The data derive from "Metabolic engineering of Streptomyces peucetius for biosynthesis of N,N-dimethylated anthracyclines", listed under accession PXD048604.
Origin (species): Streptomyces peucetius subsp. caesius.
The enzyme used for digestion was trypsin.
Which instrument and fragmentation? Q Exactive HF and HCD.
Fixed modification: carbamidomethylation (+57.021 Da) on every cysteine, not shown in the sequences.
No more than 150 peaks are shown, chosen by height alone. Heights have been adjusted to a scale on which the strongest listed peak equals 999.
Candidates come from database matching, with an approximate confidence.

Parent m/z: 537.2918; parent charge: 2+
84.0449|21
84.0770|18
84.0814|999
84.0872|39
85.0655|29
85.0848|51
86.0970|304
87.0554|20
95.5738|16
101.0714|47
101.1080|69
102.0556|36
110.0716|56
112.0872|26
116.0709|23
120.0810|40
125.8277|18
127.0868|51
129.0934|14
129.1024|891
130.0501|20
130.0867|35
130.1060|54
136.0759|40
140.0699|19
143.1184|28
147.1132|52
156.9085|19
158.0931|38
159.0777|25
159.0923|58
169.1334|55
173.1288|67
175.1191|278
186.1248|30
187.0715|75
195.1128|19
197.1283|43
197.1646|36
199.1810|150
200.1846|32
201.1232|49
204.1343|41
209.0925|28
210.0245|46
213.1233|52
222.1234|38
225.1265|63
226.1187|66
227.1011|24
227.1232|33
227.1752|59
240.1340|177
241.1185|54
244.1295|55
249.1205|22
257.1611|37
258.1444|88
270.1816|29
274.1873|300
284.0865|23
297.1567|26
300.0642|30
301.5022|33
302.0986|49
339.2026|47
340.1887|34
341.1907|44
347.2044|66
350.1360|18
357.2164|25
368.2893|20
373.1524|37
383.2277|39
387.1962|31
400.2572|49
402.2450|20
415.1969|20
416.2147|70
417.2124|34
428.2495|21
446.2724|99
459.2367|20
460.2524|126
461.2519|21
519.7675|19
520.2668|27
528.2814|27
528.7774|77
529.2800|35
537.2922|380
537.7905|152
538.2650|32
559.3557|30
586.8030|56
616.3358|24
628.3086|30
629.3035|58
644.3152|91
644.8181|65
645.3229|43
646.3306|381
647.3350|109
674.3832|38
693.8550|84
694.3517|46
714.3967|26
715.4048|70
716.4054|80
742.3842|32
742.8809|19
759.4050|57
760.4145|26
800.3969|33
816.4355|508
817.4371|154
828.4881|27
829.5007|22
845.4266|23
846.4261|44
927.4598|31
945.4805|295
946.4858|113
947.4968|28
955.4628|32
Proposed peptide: KEGIWGEVR - 0.99
Mass error: +2.3 ppm; Backbone bonds with an ion: 6 of 8; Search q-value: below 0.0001; Organism: Streptomyces peucetius; Neutral mass: 1072.569 Da; Order taken from the database: G3-I4, G6-E7
Labelled peaks: 84.0449 (imm E-18); 84.0814 (imm K-17); 85.0848 (imm K-17 M+1); 86.0970 (imm L/I); 101.1080 (a1); 102.0556 (imm E); 112.0872 (imm R-17); 158.0931 (y1-17); 159.0923 (imm W); 175.1191 (y1); 240.1340 (b2-18); 241.1185 (b2-17); 257.1611 (y2-17); 258.1444 (b2); 274.1873 (y2); 297.1567 (b3-18); 373.1524 (int WGE); 400.2572 (a4); 428.2495 (b4); 460.2524 (y4); 461.2519 (y4 M+1); 528.2814 (precursor-18^2); 528.7774 (precursor-17^2); 529.2800 (precursor-17^2 M+1); 537.2922 (precursor^2); 537.7905 (precursor^2 M+1); 629.3035 (y5-17); 646.3306 (y5); 647.3350 (y5 M+1); 742.3842 (y6-17); 800.3969 (b7); 816.4355 (y7); 817.4371 (y7 M+1); 927.4598 (y8-18); 945.4805 (y8); 946.4858 (y8 M+1); 947.4968 (y8 M+2)